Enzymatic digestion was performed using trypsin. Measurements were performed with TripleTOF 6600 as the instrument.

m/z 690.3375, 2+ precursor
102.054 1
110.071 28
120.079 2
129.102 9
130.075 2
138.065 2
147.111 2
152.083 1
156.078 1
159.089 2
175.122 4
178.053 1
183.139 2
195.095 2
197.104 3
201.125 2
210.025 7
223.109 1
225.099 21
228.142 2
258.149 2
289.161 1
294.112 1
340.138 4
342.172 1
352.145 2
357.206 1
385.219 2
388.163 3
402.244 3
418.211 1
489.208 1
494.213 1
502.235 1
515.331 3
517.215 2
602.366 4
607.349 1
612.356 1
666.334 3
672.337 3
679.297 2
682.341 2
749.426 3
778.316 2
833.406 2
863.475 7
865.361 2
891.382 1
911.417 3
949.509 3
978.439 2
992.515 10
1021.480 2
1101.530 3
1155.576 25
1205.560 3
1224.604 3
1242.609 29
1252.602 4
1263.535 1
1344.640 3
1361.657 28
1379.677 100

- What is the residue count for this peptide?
  It contains 11 residues.

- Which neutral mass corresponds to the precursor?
  M = (m/z − 1.00728) × 2 = 1378.660 Da.

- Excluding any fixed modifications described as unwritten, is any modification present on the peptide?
  No modification to report.

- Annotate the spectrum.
  175.12 y(1), 289.16 y(2), 402.24 y(3), 515.33 y(4), 602.37 y(5), 749.43 y(6), 863.48 y(7), 992.52 y(8), 1155.58 y(9), 1242.61 y(10), 225.10 b(2), 388.16 b(3), 778.32 b(6), 865.36 b(7), 978.44 b(8), 1205.56 b(10), 385.22 y(3)-NH3, 1224.60 y(10)-H2O, 197.10 a(2), 1379.68 parent, 201.13 int SL, 102.05 E immonium, 110.07 H immonium, 120.08 F immonium

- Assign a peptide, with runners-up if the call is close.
  HSYENFSLLNR - 0.99

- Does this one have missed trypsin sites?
  Count: 0.